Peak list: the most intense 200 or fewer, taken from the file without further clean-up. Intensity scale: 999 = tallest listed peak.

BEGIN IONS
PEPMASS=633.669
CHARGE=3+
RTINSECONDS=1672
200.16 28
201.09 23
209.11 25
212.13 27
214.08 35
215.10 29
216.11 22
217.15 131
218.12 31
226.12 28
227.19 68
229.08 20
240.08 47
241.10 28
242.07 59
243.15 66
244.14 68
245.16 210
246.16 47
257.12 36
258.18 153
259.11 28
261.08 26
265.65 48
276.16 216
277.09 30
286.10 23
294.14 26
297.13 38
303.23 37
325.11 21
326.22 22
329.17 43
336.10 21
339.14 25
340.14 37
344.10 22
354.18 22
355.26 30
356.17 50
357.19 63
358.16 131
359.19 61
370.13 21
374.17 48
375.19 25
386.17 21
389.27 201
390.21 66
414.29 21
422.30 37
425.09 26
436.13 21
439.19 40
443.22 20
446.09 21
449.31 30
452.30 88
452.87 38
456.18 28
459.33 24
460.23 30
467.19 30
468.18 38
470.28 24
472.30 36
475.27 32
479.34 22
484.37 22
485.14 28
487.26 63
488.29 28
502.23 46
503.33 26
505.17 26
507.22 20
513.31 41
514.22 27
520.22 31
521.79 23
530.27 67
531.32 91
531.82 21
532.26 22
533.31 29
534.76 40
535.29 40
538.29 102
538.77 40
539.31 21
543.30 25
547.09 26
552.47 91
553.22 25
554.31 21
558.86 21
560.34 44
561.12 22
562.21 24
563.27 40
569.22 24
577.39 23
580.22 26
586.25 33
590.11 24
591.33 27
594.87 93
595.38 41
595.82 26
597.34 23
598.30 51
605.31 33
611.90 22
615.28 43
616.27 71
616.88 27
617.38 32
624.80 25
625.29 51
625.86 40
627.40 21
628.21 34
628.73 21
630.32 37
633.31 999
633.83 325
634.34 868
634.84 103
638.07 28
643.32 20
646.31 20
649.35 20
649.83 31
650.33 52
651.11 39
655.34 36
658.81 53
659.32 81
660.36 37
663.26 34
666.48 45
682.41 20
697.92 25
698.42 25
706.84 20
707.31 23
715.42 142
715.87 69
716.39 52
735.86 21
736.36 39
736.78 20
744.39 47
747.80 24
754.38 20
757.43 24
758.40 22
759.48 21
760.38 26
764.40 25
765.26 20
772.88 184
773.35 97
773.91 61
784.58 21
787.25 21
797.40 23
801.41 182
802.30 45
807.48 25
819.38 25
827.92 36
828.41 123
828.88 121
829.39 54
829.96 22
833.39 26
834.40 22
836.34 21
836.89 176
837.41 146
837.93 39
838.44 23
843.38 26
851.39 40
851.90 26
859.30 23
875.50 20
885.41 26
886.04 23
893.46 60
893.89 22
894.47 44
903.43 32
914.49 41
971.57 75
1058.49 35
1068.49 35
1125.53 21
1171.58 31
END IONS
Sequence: LLQDLQLGDEEDARKR 0.99
Bonds covered: 11 of 15
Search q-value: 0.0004
Protein match: Ribosome biogenesis protein BMS1 homolog (BMS1, Q14692)
Residues the ladder does not order: G8-D9, E11-D12, K15-R16
Identified fragments:
227.19 b2
303.23 y2
355.26 b3
452.30 b4-H2O or y7^2+
459.33 y3
470.28 b4
530.27 y4
538.29 y9^2+
594.87 y10^2+
659.32 y11^2+
715.42 y12^2+
772.88 y13^2+
828.41 y14-NH3^2+ or y14-H2O^2+
836.89 y14^2+
903.43 y7
1125.53 b10

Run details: The sample is from Homo sapiens. The proteins had been digested by trypsin. For these measurements the instrument was LTQ Orbitrap and fragmentation was done by HCD. MS2 resolution: low (0.5 m/z tolerance).